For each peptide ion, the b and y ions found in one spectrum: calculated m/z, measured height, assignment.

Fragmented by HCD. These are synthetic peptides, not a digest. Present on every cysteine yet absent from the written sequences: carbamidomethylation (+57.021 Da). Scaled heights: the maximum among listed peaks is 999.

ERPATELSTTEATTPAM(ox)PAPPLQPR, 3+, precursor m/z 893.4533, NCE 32
175.119=50 y1, 272.172=110 y2, 286.151=70 b2, 305.687=20 y5^2+, 354.214=210 y6^2+, 399.211=20 b7^2+, 400.230=30 y3, 438.259=40 y8^2+, 511.776=50 y9^2+, 555.289=20 b5,
595.821=130 y11^2+, 608.296=30 b11^2+, 610.367=70 y5, 643.815=20 b12^2+, 646.345=30 y12^2+, 684.331=70 b6, 694.339=30 b13^2+, 707.420=559 y6, 744.862=20 b14^2+, 778.457=50 y7,
797.415=110 b7, 875.510=999 y8, 884.447=80 b8, 941.472=20 y18^2+, 985.495=80 b9, 1022.545=80 y9, 1086.543=60 b10, 1093.582=60 y10, 1190.635=280 y11, 1215.585=90 b11,
1286.622=100 b12, 1291.683=30 y12, 1387.670=60 b13, 1488.718=170 b14, 1656.807=30 b16

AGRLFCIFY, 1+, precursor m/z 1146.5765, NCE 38
129.066=195 b2, 285.167=999 b3, 329.150=174 y2, 398.251=174 b4, 545.319=239 b5, 705.350=239 b6, 818.434=109 b7, 965.503=130 b8

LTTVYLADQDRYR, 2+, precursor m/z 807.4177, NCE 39
175.119=785 y1, 215.139=500 b2, 316.187=262 b3, 338.182=809 y2, 415.255=190 b4, 426.702=71 y6^2+, 462.220=119 y7^2+, 494.283=999 y3, 518.762=166 y8^2+, 578.318=71 b5,
600.294=309 y9^2+, 649.828=214 y10^2+, 700.352=262 y11^2+, 737.369=333 y5, 750.876=262 y12^2+, 852.396=71 y6, 923.433=166 y7, 1036.517=143 y8, 1199.580=166 y9, 1276.653=48 b11,
1298.649=48 y10

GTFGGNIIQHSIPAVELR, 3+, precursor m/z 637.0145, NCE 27
159.076=120 b2, 175.119=20 y1, 288.203=90 y2, 342.706=470 y6^2+, 363.166=20 b4, 399.248=20 y7^2+, 417.246=20 y3, 511.293=80 y9^2+, 516.314=50 y4, 556.778=50 b11^2+,
575.322=40 y10^2+, 587.351=50 y5, 631.864=120 y11^2+, 684.404=999 y6, 688.406=70 y12^2+, 745.428=90 y13^2+, 773.939=280 y14^2+, 797.488=50 y7, 802.449=999 y15^2+, 875.984=579 y16^2+,
884.520=90 y8, 1021.579=110 y9, 1112.548=30 b11, 1149.637=50 y10, 1225.632=40 b12, 1262.722=20 y11

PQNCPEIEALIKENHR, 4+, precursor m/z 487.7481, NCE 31
175.119=150 y1, 226.119=180 b2, 312.178=50 y2, 340.162=200 b3, 342.183=160 y5^2+, 398.725=220 y6^2+, 408.235=10 y10^3+, 426.221=140 y3, 455.267=190 y7^2+, 483.600=80 y12^3+,
490.785=629 y8^2+, 500.192=999 b4, 555.307=699 y9^2+, 597.245=40 b5, 611.849=589 y10^2+, 676.370=120 y11^2+, 683.358=649 y5, 724.896=60 y12^2+, 726.288=430 b6, 796.442=320 y6,
839.372=50 b7, 909.526=70 y7, 980.564=80 y8, 1109.606=10 y9